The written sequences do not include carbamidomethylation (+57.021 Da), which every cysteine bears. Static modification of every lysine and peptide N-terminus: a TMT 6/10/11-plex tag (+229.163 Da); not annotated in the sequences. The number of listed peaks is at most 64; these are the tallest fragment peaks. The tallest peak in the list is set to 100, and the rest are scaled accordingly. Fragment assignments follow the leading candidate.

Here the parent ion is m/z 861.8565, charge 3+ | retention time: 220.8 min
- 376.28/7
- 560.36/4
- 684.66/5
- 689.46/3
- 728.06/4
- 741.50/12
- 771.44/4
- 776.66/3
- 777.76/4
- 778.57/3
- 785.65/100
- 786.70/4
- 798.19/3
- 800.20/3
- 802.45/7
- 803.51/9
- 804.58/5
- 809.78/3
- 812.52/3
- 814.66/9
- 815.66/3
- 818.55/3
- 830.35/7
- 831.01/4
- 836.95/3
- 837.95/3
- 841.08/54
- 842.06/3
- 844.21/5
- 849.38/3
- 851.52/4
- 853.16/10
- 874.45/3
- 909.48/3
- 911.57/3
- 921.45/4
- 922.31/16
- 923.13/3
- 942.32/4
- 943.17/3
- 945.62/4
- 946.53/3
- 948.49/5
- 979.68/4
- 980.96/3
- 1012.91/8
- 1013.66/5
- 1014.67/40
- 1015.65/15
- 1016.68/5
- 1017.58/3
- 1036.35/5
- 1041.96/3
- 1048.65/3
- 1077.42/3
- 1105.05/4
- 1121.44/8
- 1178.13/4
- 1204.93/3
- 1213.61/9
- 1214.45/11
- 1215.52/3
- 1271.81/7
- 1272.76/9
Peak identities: 376.28 is y1+ +K, 560.36 is y3+ +AI, 689.46 is y4+ +E, 818.55 is y5+ +E, 1014.67 is y7+ +PV, 922.31 is y13++, 979.68 is y14++ +D, 1036.35 is y15++ +L, 741.50 is b5+, 812.52 is b6+ +A, 911.57 is b7+ +V, 684.66 is b9++ +VK, 728.06 is b10++ +S, 785.65 is b11++ +D, 1012.91 is b15++, 1015.65 is y7+ iso1
Possible identities:
1) LGILDAVVKSDPVEEAIK (confident)
Modified residues: only the fixed ones | Chemical formula: C109[13C]12H206N23[15N]3O34 | Theoretical neutral mass: 2582.5503 Da | Intensity explained: 46% | Cleavages seen: 12 of 17 | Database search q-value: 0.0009 | Protein's organism: Rattus norvegicus

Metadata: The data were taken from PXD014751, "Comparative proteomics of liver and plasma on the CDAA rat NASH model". In terms of species, the sample is from Rattus norvegicus. Sample details: strain: Han Wistar (RjHan:WI); time: 12 weeks on diet; diet: CDAA and CSAA animals mixed in one TMT plex. Digestion protease: trypsin. For these measurements the instrument was Orbitrap Fusion Lumos and fragmentation was done by CID. Expect fragment mass errors of up to 0.5 m/z.